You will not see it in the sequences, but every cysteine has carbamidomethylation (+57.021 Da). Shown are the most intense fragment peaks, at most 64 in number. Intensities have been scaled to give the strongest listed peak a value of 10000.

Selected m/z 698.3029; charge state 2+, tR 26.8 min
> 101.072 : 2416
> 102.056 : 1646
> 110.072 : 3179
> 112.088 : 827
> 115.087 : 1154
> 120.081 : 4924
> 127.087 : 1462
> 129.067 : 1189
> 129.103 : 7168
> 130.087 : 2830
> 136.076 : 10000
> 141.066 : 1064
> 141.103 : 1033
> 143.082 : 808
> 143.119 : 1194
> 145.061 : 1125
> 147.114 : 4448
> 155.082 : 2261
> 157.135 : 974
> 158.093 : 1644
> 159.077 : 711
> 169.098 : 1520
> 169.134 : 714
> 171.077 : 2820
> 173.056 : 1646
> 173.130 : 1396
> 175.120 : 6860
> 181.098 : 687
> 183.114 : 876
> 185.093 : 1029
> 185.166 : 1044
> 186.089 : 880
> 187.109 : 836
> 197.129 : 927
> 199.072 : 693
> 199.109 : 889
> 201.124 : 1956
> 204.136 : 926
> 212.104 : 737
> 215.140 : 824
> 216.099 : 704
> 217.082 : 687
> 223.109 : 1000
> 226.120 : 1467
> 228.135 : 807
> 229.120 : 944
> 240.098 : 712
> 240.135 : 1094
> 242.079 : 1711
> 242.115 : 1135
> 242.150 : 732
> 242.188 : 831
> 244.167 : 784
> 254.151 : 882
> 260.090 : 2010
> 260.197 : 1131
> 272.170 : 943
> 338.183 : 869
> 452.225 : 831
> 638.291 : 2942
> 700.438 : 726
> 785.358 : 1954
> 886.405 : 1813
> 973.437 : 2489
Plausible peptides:
#1 DGSYSTFGENYR, 0.99
Modifications: none; Formula: C60H82N16O23; Mass error: +12.4 ppm; Backbone bonds with an ion: 9 of 11; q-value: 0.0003; Observed mass: 1394.591 Da; Order not fixed by the main ion series: D1-G2, G8-E9
Peaks accounted for: 102.056 (E immonium), 112.088 (R-NH3 immonium), 120.081 (F immonium), 136.076 (Y immonium), 145.061 (a2), 158.093 (y1-NH3), 173.056 (b2), 175.120 (y1), 242.079 (b3-H2O), 260.090 (b3), 338.183 (y2), 452.225 (y3), 638.291 (y5), 785.358 (y6), 886.405 (y7), 973.437 (y8)

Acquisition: The study's record names Rattus norvegicus and Cavia porcellus. Conditions of this sample: run type: fraction series; material: cochlea (whole tissue); health: healthy; extract: SDS-PAGE in-gel trypsin digest; fraction: gel slice 2. Enzyme used for proteolysis: trypsin. These are HCD spectra acquired on Q Exactive.